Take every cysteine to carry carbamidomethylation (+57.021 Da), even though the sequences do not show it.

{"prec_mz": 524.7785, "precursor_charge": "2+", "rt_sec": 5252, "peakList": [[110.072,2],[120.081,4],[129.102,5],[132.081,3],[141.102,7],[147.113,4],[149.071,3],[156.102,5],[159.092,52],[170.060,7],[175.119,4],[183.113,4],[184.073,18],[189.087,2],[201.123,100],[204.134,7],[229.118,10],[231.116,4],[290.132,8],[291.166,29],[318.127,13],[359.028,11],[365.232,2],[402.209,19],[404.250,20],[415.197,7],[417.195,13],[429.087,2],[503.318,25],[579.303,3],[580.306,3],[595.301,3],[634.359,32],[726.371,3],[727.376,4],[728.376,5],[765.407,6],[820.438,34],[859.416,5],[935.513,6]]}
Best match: DIWMVISGK
Confidence: 0.99
Monoisotopic mass: 1047.5423 Da
Error: +0.1 ppm
Bonds covered: 7 of 8
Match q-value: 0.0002
Measured neutral mass: 1047.542 Da
Residues the ladder does not order: D1-I2
Peaks accounted for: 129.10 = y1-H2O+ | 147.11 = y1+ | 159.09 = imm. W | 201.12 = a2+ | 204.13 = y2+ | 229.12 = b2+ | 231.12 = int. MV | 290.13 = int. WM-CO | 291.17 = y3+ | 318.13 = int. WM | 402.21 = y7-NH3++ | 404.25 = y4+ | 415.20 = b3+ | 417.20 = int. WMV | 503.32 = y5+ | 634.36 = y6+ | 820.44 = y7+

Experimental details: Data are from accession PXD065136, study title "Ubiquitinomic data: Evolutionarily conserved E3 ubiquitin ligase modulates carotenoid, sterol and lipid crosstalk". The origin of the sample is Phaffia rhodozyma. Conditions of this sample: strain: CBS 6938; genotype: wild type; material: cells; time: 12 h culture; extract: K-ε-GG ubiquitin remnant peptide enrichment. Digestion: trypsin. Fragmentation by HCD; spectra measured on Q Exactive HF-X.